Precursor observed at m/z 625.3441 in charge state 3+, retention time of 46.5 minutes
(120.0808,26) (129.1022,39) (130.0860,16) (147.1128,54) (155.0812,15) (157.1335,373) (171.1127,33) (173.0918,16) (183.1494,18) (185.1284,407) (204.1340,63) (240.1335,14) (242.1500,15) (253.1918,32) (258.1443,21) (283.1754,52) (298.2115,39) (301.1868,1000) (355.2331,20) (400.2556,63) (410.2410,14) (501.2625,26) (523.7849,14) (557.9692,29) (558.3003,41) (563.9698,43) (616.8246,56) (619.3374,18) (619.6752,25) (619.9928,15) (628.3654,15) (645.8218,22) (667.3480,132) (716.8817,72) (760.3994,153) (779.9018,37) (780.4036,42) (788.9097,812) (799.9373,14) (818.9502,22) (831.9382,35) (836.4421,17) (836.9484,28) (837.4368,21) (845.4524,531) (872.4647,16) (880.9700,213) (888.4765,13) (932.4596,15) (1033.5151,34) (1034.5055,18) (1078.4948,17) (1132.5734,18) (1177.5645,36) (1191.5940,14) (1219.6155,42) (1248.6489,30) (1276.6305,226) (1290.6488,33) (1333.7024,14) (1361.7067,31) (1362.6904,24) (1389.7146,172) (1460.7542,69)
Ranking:
  LAIGSVTWFRDEVVPGK (almost certain, 99%)
Modifications: none; Chemical formula: C87H136N22O24; Share of listed intensity explained: 80%; Backbone bonds with an ion: 13 of 16; Observed mass: 1873.010 Da
Identified fragments:
- imm(F), 120.08
- y1-H2O, 129.10
- y1-NH3, 130.09
- y1, 147.11
- internal PG, 155.08
- a2, 157.13
- internal IG, 171.11
- b2, 185.13
- y2, 204.13
- internal IGS-H2O, 240.13
- internal AIG, 242.15
- internal IGS, 258.14
- y3-H2O, 283.18
- b3, 298.21
- y3, 301.19
- b4, 355.23
- y4, 400.26
- y9(2+), 523.78
- y15(3+), 563.97
- y10(2+), 616.82
- p-H2O(3+), 619.34
- p-H2O(3+) M+1, 619.68
- y6, 628.37
- y11(2+), 667.35
- y12(2+), 716.88
- y13(2+), 760.40
- y14-H2O(2+), 779.90
- y14-NH3(2+), 780.40
- y14(2+), 788.91
- y15-H2O(2+), 836.44
- y15-H2O(2+) M+1, 836.95
- y15(2+), 845.45
- y16-NH3(2+), 872.46
- y16(2+), 880.97

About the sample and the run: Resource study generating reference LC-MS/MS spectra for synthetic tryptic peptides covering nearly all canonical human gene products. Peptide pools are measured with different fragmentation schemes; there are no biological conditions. Sample conditions: run type: standard. For these spectra the fragmentation method was HCD. No biological sample was used; the peptides were synthesised.